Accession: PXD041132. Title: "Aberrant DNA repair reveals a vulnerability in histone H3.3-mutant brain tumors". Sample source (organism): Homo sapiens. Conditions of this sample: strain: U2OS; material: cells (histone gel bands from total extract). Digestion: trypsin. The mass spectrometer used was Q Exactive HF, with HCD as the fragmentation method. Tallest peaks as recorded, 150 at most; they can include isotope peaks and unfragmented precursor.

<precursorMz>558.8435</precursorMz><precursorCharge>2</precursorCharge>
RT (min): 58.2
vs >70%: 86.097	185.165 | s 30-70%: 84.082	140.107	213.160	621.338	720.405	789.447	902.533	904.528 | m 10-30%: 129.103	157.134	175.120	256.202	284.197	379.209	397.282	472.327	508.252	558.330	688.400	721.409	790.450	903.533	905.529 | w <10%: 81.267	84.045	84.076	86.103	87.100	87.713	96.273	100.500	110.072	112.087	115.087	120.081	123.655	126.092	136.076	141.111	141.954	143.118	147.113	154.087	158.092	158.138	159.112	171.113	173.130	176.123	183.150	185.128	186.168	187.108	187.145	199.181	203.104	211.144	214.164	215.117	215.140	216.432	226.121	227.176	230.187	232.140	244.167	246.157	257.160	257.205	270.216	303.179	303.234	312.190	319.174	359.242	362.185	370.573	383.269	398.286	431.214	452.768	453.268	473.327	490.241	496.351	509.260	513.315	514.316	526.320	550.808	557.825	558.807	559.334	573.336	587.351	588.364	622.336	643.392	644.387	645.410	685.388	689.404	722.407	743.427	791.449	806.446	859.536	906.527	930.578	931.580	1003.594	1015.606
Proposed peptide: LVK[Propionyl]VLEFGR
Assignment confidence: fairly confident, 90%
Alternatives: none
Molecular formula: C53H89N13O13 | Share of listed intensity explained: 53% | Cleavages seen: 8 of 8 | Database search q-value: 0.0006 | Taxon: Homo sapiens | Measured neutral mass: 1115.672 Da | Order not shown by the fragments: none
Peak labels: 86.097 is imm. L/I, 185.165 is a2, 904.528 is y7, 720.405 is y6, 621.338 is y5, 213.160 is b2, 397.282 is b3, 905.529 is y7 M+1, 175.120 is y1, 256.202 is internal VK[Propionyl]-CO, 284.197 is internal VK[Propionyl], 508.252 is y4, 721.409 is y6 M+1, 379.209 is y3, 622.336 is y5 M+1, 452.768 is y7++, 120.081 is imm. F, 186.168 is a2 M+1, 214.164 is b2 M+1, 1003.594 is y8, 87.100 is imm. L/I M+1, 398.286 is b3 M+1, 232.140 is y2, 158.092 is y1-NH3, 84.045 is imm. E-H2O, 722.407 is y6 M+2, 176.123 is y1 M+1, 453.268 is y7++ M+1, 906.527 is y7 M+2, 496.351 is b4, 112.087 is imm. R-NH3, 490.241 is y4-H2O, 362.185 is y3-NH3, 509.260 is y4 M+1, 215.117 is y2-NH3, 383.269 is internal VK[Propionyl]V, 257.205 is internal VK[Propionyl]-CO M+1